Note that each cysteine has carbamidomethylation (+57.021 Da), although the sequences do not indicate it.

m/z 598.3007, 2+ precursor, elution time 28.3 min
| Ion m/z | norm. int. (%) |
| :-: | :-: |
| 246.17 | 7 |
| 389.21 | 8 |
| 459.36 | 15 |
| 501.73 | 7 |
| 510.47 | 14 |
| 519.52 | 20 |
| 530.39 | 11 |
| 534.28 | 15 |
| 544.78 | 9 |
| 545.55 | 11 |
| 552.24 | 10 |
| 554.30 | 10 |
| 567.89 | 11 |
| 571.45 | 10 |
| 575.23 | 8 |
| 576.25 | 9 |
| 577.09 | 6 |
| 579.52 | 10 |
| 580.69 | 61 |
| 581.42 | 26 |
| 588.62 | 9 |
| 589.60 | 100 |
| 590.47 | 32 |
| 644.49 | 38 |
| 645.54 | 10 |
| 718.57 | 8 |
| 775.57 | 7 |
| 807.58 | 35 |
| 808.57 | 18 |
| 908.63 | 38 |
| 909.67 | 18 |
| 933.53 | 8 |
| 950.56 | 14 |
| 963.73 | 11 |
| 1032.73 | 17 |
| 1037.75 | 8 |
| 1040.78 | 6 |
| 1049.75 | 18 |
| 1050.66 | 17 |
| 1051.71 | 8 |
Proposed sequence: ASETYNANVVK
Estimated confidence: firm
Other possibilities: none
Molecular formula: C51H82N14O19 | Calculated mass: 1194.5881 Da | Share of listed intensity explained: 58% | Bonds covered: 8 of 10 | Source protein: Phosphoglucomutase/phosphomannomutase, C-terminal domain protein (TS59_0910, A0AAE2EHG0) | Position in protein: 361-371 | Specificity: one end was not made by the enzyme
Marked peaks: y2 +VK at 246.17 | y4 +NV at 459.36 | y5 +A at 530.39 | y6 +N at 644.49 | y7 +Y at 807.58 | y8 +T at 908.63 | y9 +E at 1037.75 | y9++ at 519.52 | b4 at 389.21 | b5 +Y at 552.24 | b9 at 950.56 | b10 +V at 1049.75 | y9-H2O++ at 510.47 | b5-H2O at 534.28 | b9-NH3 at 933.53 | precursor-H2O++ at 589.60 | y6 iso1 at 645.54 | y7 iso1 at 808.57 | y8 iso1 at 909.67

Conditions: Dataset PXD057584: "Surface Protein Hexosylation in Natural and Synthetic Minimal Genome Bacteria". Species listed for the study: Mycoplasmoides genitalium G37 and Mycoplasma mycoides subsp. capri str. GM12. Experimental condition: strain: JCVI-Syn3A; material: membrane-enriched cell fraction; genotype: synthetic minimal genome; medium: SP4 medium with 3 mg/mL maltose; time: stationary phase; extract: trypsin/Lys-C digest, C18 cleanup. The enzyme used for digestion was trypsin. Instrument of acquisition: LTQ Orbitrap Velos Pro. Expect fragment mass errors of up to 0.5 m/z.